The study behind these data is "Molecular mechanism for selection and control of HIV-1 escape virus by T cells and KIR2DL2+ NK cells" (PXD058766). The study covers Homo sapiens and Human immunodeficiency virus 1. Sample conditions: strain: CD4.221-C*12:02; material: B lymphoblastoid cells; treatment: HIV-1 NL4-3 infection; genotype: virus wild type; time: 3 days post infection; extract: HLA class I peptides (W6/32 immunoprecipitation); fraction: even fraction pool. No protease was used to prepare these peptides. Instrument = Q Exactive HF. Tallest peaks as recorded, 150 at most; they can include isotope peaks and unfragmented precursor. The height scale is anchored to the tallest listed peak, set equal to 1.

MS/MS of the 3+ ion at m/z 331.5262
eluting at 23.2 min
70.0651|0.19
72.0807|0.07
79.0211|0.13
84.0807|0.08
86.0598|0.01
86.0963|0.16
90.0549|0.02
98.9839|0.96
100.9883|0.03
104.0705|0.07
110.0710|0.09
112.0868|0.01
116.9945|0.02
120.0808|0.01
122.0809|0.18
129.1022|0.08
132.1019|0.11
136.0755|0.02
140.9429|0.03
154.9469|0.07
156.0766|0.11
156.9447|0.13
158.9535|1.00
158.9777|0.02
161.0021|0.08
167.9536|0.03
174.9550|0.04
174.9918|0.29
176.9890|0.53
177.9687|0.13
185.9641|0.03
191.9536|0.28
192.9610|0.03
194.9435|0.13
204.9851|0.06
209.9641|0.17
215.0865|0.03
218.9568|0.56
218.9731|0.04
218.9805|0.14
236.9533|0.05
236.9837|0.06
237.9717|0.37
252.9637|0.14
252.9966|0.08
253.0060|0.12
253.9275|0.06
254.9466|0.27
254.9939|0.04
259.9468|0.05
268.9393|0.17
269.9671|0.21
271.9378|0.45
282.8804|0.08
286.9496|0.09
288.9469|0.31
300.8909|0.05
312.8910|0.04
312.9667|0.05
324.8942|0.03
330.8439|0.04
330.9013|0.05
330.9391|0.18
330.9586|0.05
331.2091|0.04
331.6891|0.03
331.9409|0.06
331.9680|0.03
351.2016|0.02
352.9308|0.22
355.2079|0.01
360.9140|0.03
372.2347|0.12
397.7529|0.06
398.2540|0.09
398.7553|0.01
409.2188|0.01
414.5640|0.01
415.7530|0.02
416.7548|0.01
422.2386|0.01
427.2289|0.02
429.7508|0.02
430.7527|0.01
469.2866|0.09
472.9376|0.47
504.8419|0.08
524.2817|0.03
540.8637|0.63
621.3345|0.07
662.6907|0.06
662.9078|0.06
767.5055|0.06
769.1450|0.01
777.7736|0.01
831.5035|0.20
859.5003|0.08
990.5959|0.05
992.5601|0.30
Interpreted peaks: y1 +H 156.0766, y4 +ATV 427.2289, y5 +P 524.2817, y6 +P 621.3345, b3 +RSK 372.2347, b4 +P 469.2866, y4-H2O 409.2188, b3-NH3 355.2079, parent 992.5601, imm. P 70.0651, imm. V 72.0807, imm. K-NH3 84.0807, imm. H 110.0710, imm. R-NH3 112.0868
Top hit: RSKPPATVH (prob. 90%)
Molecular formula: C43H73N15O12
Theoretical neutral mass: 991.5563 Da
Share of listed intensity explained: 10%
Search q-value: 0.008
Source protein: Intraflagellar transport protein 46 homolog (IFT46, Q9NQC8)
Protein positions: 191-199
Measured neutral mass: 991.557 Da